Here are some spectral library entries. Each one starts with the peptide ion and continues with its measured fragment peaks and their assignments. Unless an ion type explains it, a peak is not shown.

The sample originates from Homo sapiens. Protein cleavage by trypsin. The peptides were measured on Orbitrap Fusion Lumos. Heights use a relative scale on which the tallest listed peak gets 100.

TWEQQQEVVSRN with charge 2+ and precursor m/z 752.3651
159.092 9 imm. W
240.098 21 int EQ-H2O
257.125 12 int QQ
258.110 10 int EQ
260.140 100 a2
270.124 5 b2-H2O
272.136 5 y2-NH3
288.135 89 b2
316.130 6 int WE
359.167 8 y3-NH3
368.158 11 int EQQ-H2O
376.195 59 y3
386.169 6 int EQQ
417.178 19 b3
458.239 7 y4-NH3
475.264 53 y4
535.274 7 y9-H2O(2+)
545.237 8 b4
574.333 31 y5
673.301 5 b5
685.365 4 y6-H2O
703.377 40 y6
813.424 5 y7-H2O
814.409 14 y7-NH3
831.435 54 y7
941.483 8 y8-H2O
942.467 21 y8-NH3
959.494 45 y8
1069.545 5 y9-H2O
1070.527 22 y9-NH3
1087.552 43 y9
1198.586 9 y10-H2O
1199.574 21 y10-NH3
1216.595 76 y10
How sure: very high